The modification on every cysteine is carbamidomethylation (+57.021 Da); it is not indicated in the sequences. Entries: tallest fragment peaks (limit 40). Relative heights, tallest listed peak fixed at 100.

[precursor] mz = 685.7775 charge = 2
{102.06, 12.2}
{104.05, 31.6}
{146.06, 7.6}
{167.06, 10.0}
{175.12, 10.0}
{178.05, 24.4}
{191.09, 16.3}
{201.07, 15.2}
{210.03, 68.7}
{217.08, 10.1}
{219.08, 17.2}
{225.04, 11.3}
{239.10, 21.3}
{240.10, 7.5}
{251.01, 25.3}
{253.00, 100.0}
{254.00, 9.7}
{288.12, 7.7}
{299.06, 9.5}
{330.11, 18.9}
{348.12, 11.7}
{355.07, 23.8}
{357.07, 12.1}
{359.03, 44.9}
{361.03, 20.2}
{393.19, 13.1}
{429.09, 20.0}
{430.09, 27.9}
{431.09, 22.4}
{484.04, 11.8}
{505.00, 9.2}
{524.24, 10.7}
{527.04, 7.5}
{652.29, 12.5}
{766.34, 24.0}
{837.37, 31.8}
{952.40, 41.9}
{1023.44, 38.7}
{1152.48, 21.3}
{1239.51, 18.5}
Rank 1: MSEADANQMSMR
Reliability: 0.99
Mods: none
Error: -1.5 ppm
Bonds covered: 10 of 11
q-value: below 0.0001
Peak annotations: 952.40 y_8 | 1023.44 y_9 | 837.37 y_7 | 104.05 immonium M | 766.34 y_6 | 1152.48 y_10 | 330.11 b_3-H2O | 1239.51 y_11 | 219.08 b_2 | 191.09 a_2 | 201.07 b_2-H2O | 393.19 y_3 | 652.29 y_5 | 102.06 immonium E | 348.12 b_3 | 524.24 y_4 | 175.12 y_1 | 288.12 internal SEA

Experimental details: The protease used was trypsin. Instrument: Q Exactive.